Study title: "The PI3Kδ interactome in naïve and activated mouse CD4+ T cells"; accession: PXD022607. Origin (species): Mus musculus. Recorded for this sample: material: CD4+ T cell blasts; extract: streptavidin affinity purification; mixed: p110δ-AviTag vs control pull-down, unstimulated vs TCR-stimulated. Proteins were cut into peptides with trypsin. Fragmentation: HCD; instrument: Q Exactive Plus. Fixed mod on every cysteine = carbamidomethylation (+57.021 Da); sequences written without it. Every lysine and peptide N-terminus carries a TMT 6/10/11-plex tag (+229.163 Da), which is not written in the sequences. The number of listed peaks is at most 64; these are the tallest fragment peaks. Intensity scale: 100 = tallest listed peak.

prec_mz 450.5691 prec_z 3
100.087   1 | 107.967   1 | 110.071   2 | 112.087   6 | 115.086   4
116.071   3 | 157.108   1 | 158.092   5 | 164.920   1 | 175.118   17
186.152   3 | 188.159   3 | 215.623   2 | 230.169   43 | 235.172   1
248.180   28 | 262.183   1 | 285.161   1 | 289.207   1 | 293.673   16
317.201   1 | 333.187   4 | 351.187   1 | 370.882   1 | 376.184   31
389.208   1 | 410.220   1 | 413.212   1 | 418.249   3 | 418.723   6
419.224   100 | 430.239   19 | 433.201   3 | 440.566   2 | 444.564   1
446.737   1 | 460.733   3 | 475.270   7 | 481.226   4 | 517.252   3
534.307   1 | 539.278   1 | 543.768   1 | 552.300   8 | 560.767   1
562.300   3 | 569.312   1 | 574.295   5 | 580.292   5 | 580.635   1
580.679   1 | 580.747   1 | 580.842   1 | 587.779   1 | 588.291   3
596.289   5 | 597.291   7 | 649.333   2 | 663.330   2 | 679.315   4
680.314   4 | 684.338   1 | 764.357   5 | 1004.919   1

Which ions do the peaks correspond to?
y1 +R 175.118
y3 +SA 333.187
y4 +P 430.239
y4²⁺ 215.623
y5²⁺ +R 293.673
y6²⁺ +D 351.187
y10²⁺ 517.252
b1 +S 317.201
b2 +T 418.249
b3 +G 475.270
b4 +S 562.300
b5 +S 649.333
b6 +D 764.357
b7²⁺ +R 460.733
b10²⁺ +PSA 588.291
y1-H2O 157.108
y1-NH3 158.092
y4-NH3 413.212
y5-NH3 569.312
y5-NH3²⁺ 285.161
y6-NH3 684.338
b9-H2O²⁺ 543.768
a1 289.207
a4 534.307
precursor-H2O³⁺ 444.564
imm R-NH3 112.087
intact tag 230.169

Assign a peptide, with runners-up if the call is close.
STGSSDRPSAR - confident

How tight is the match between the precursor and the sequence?
The expected m/z is 450.5705, making the error -3.2 ppm.

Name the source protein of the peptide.
ADP-ribosylation factor GTPase-activating protein 3 (Arfgap3, Q9D8S3), residues 400 to 410.

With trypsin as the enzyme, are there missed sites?
None.